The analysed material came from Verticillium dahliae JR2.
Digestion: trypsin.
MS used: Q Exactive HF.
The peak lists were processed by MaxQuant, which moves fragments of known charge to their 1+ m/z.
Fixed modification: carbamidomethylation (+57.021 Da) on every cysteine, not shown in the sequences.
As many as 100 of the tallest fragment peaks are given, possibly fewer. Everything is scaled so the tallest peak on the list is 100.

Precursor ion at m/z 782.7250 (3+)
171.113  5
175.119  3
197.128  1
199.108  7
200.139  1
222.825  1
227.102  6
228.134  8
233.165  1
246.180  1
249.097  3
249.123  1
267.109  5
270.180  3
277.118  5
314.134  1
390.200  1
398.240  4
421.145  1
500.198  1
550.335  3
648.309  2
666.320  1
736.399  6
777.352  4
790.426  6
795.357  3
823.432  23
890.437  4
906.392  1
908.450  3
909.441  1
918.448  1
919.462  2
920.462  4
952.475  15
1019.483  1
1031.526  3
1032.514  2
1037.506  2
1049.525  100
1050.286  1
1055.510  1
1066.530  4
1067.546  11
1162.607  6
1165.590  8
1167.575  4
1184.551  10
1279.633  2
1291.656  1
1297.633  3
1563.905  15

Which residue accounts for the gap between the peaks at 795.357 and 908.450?
Measured gap 113.093 versus residue mass 113.084: a match to leucine or isoleucine (L/I).

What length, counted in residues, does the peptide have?
Its length is 20 residues.

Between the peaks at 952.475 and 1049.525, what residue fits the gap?
The separation is 97.050, consistent with proline (P) at residue mass 97.053.

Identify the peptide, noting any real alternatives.
EHGDKVEIFEIPESGEYIVR
P(correct): 0.99

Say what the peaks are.
y1 = 175.119 | PE-CO internal = 199.108 | PE internal = 227.102 | b2-H2O = 249.097 | FE-CO internal = 249.123 | b2 = 267.109 | FE internal = 277.118 | PES internal = 314.134 | EIF internal = 390.200 | b4-H2O = 421.145 | PESGE internal = 500.198 | y4 = 550.335 | b6-H2O = 648.309 | b6 = 666.320 | y6 = 736.399 | b7-H2O = 777.352 | b7 = 795.357 | y7 = 823.432 | b8-H2O = 890.437 | b8 = 908.450 | y8 = 952.475 | y9-H2O = 1031.526 | b9-H2O = 1037.506 | y9 = 1049.525 | b9 = 1055.510 | y10 = 1162.607 | b10 = 1184.551 | b11-H2O = 1279.633 | y11 = 1291.656 | b11 = 1297.633

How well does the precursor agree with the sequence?
The expected m/z is 782.7253, making the error -0.3 ppm.